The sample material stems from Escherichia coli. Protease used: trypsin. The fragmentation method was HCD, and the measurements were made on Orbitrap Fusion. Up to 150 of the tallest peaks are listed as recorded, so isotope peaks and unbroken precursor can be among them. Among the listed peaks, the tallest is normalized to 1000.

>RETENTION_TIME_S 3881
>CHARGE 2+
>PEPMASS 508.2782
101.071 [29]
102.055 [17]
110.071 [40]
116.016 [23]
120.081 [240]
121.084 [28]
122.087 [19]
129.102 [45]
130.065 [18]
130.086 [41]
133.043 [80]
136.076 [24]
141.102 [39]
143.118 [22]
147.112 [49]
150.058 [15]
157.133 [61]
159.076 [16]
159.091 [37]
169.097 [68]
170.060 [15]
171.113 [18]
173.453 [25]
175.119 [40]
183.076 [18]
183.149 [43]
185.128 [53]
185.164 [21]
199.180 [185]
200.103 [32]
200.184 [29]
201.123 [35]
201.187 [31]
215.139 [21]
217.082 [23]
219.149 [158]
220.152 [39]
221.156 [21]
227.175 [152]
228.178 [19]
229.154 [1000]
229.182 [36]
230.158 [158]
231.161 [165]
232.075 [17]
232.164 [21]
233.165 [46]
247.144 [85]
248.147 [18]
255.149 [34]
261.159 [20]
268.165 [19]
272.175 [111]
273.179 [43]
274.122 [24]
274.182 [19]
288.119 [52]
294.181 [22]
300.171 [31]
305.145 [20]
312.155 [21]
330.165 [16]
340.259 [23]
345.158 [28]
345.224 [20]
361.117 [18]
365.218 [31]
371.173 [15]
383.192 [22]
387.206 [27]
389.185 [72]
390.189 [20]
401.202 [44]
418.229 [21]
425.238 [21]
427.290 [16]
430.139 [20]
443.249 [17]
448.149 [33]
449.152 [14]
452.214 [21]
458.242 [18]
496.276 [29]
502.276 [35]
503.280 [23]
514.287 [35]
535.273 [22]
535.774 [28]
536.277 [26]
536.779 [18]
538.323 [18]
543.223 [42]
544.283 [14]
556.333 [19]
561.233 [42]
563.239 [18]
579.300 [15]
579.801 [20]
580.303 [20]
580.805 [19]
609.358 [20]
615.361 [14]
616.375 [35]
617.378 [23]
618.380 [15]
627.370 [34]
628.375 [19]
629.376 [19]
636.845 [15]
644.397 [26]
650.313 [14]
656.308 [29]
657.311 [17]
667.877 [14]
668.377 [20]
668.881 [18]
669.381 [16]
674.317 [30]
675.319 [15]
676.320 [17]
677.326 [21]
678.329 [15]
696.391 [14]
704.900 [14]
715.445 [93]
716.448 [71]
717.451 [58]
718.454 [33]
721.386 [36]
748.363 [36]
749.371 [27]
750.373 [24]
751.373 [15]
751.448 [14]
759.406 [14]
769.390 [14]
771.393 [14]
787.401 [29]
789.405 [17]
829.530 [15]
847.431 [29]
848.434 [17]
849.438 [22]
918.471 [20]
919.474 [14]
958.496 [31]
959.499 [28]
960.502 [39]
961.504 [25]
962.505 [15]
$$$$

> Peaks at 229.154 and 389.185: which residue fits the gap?
For a gap of 160.031, the match is cysteine (C) with carbamidomethylation, with residue mass 160.031.

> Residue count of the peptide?
Residues: 9.

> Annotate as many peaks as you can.
mz,ion
229.154,y2+ +PL
389.185,y3+ +C(cam)
227.175,b2+ +LL
340.259,b3+ +L
427.290,b4+ +S
556.333,b5+ +E
627.370,b6+ +A
787.401,b7+ +C(cam)
371.173,y3-H2O+
538.323,b5-H2O+
609.358,b6-H2O+
769.390,b7-H2O+
199.180,a2+
759.406,a7+
288.119,internal SEA
312.155,internal LSE-H2O
330.165,internal LSE
361.117,internal EAC(cam)
401.202,internal LSEA
443.249,internal LLSE
448.149,internal SEAC(cam)
102.055,imm E
133.043,imm C(cam)
200.184,a2+ M+1
228.178,b2+ M+1
230.158,y2+ M+1
390.189,y3+ M+1
449.152,internal SEAC(cam) M+1
628.375,b6+ M+1

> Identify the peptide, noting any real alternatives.
LLLSEAC(cam)PL
Confidence: confident
Also possible: n/a

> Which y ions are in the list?
y2 and y3.

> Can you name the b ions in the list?
b2, b3, b4, b5, b6 and b7.

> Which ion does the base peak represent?
Ion: y2+. m/z: 229.154. Corresponds to the last 2 residues (PL), charge 1+.

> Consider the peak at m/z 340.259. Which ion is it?
The signal at m/z 340.259 is annotated b3+: the first 3 residues (LLL), charge 1+.